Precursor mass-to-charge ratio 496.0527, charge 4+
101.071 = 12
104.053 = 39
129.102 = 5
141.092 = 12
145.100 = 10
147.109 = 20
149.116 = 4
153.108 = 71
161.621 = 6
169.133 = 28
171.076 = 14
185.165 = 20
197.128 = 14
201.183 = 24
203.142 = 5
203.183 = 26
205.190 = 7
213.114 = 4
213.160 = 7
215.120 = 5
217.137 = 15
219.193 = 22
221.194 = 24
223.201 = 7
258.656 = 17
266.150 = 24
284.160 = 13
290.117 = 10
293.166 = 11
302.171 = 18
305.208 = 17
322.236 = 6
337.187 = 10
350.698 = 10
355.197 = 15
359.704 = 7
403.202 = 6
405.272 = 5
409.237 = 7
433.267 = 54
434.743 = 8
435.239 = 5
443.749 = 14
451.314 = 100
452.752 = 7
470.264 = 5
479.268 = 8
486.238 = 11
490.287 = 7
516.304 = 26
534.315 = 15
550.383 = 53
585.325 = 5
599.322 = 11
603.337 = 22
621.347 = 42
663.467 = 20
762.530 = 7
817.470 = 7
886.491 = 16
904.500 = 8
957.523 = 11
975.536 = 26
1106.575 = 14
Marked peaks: 451.314: y1; 550.383: y2; 663.467: y3; 762.530: y4; 433.267: b1; 534.315: b2; 621.347: b3; 817.470: b5; 904.500: b6; 975.536: b7; 1106.575: b8; 516.304: b2-H2O; 603.337: b3-H2O; 886.491: b6-H2O; 957.523: b7-H2O; 405.272: a1; 169.133: internal PV-CO; 185.165: internal LV-CO; 197.128: internal PV; 213.160: internal LV; 266.150: internal SPV-H2O; 284.160: internal SPV; 290.117: internal SAM; 355.197: internal PVSA; 486.238: internal PVSAM; 599.322: internal PVSAML; 101.071: imm(Q); 104.053: imm(M); 305.208: cleaved tag
Proposed peptide: (itraq8)-QTSPVSAMLVLVK(itraq8)
Estimated confidence: confident
Mods: an iTRAQ 8-plex tag on the N-terminus and an iTRAQ 8-plex tag on K13
Calculated mass: 1980.1903 Da
Precursor mass error: -4.3 ppm
Share of listed intensity explained: 60%
Backbone bonds with an ion: 11 of 12
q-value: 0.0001
Observed mass: 1980.182 Da
Residues the ladder does not order: P4-V5

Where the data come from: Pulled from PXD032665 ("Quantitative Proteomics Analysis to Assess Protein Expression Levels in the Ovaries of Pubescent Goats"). Species of origin: Capra hircus. Conditions of this sample: strain: Anhui white goat; material: ovary; itraq mix: prepubertal and pubertal ovaries. The sample was digested using trypsin. MS/MS acquired on Q Exactive HF.